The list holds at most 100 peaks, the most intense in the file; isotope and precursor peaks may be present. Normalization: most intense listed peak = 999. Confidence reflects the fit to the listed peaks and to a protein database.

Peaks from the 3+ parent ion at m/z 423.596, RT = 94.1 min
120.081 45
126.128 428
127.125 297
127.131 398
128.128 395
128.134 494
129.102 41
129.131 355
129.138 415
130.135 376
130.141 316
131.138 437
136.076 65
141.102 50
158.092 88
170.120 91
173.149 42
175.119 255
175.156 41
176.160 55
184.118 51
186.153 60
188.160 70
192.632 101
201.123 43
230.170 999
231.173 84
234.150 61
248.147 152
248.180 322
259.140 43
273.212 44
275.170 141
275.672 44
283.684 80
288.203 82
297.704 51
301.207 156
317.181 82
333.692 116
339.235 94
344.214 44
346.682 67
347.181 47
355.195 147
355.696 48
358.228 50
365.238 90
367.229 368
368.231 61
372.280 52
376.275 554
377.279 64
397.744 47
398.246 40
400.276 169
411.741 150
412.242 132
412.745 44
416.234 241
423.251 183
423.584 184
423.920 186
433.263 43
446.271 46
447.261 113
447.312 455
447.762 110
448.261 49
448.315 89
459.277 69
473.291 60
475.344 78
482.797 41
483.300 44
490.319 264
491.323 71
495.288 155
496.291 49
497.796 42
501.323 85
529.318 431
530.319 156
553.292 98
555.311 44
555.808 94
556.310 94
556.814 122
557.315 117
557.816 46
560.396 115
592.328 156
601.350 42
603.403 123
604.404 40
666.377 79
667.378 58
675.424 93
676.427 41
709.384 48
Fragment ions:
| m/z | ion |
|---|---|
| 376.275 | y1 +K(+229.16) |
| 447.312 | y2 +A |
| 560.396 | y3 +L |
| 675.424 | y4 +D |
| 367.229 | b1 +(+229.16)-H |
| 184.118 | b1^2 |
| 495.288 | b2 +Q |
| 248.147 | b2^2 |
| 709.384 | b4 +VD |
| 355.195 | b4^2 |
| 411.741 | b5^2 +L |
| 346.682 | b4-17^2 |
| 339.235 | a1 |
| 230.170 | whole tag |
| 126.128 | tag reporter |
| 127.125 | tag reporter |
| 127.131 | tag reporter |
| 128.128 | tag reporter |
| 128.134 | tag reporter |
| 129.131 | tag reporter |
| 129.138 | tag reporter |
| 130.135 | tag reporter |
| 130.141 | tag reporter |
| 131.138 | tag reporter |
| 231.173 | whole tag+i |
| 347.181 | b4-17^2+i |
| 355.696 | b4^2+i |
| 368.231 | b1+i |
| 377.279 | y1+i |
| 412.242 | b5^2+i |
| 412.745 | b5^2+2i |
| 448.315 | y2+i |
| 496.291 | b2+i |
| 676.427 | y4+i |
Proposed peptide: (+229.16)-HQVDLAK(+229.16) [0.99]
Mods: a TMT 6/10/11-plex tag on the N-terminus and a TMT 6/10/11-plex tag on K7; Chemical formula: C51[13C]8H99N13[15N]2O15; Monoisotopic mass: 1267.7654 Da; Intensity explained: 56%; Bond coverage: 6 of 6; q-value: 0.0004

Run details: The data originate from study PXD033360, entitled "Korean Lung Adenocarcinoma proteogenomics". The sample was obtained from Homo sapiens. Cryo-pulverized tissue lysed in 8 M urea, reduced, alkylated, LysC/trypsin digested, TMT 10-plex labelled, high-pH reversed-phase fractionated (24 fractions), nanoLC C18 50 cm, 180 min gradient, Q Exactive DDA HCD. Conditions of this sample: material: lung tissue; clinical group: never-smoker lung adenocarcinoma without EGFR or ALK alteration; extract: tryptic peptides, high-pH reversed-phase fraction, global proteome; fraction: 18. The proteins had been digested by trypsin. Note that the data were acquired on Q Exactive with HCD fragmentation.